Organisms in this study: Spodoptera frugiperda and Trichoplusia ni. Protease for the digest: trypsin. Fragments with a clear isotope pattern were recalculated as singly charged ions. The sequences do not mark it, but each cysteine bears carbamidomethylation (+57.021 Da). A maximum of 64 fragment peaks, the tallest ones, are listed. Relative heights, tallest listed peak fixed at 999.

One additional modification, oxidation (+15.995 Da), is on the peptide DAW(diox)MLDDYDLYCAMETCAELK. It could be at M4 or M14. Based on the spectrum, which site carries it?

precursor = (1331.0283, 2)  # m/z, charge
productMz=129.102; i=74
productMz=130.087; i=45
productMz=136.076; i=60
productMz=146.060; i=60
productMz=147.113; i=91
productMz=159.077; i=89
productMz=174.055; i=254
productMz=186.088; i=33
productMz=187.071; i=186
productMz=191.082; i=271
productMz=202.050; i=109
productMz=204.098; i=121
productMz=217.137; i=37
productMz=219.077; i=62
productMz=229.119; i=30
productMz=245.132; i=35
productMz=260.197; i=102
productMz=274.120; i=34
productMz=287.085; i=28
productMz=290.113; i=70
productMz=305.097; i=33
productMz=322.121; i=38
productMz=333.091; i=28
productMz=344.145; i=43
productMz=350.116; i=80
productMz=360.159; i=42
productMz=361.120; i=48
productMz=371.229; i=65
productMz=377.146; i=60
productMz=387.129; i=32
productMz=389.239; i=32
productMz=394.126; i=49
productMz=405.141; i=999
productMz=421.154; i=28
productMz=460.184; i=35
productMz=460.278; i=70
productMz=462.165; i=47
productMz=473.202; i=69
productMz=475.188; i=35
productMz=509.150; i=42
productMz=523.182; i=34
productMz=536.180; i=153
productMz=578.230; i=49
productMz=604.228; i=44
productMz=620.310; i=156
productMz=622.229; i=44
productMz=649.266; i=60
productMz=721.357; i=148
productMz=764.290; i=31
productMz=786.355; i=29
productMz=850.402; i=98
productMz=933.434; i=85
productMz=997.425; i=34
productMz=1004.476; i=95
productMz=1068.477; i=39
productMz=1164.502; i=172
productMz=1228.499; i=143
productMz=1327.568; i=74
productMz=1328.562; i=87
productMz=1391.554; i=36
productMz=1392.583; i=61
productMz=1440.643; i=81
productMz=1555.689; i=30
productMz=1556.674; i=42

The modification lies on M14, hence DAW(diox)MLDDYDLYCAM(ox)ETCAELK. Modification at M14 explains b4 at 536.180, b5 at 649.266 and y10 at 1228.499; modification at M4 does not.

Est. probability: 0.90
Interpreted peaks:
y1: 147.113
y2: 260.197
y3: 389.239
y4: 460.278
y5: 620.310
y6: 721.357
y7: 850.402
y8: 997.425
y9: 1068.477
y10: 1228.499
y11: 1391.554
b2: 187.071
b3: 405.141
b4: 536.180
b5: 649.266
b6: 764.290
y1-18: 129.102
y1-17: 130.087
y3-18: 371.229
y8-64: 933.434
y9-64: 1004.476
y10-64: 1164.502
y11-64: 1327.568
y12-64: 1440.643
b3-18: 387.129
a2: 159.077
a3: 377.146
int ML-28: 217.137
int LD: 229.119
int ML: 245.132
int AW(diox): 290.113
int W(diox)M-28: 322.121
int LDD: 344.145
int W(diox)M: 350.116
int MLD: 360.159
int CAE: 361.120
int DDY: 394.126
int AW(diox)M: 421.154
int ETCA: 462.165
int MLDD: 475.188
int DDYD: 509.150
int W(diox)MLD: 578.230
Imm-Y: 136.076
y11-64 M+1: 1328.562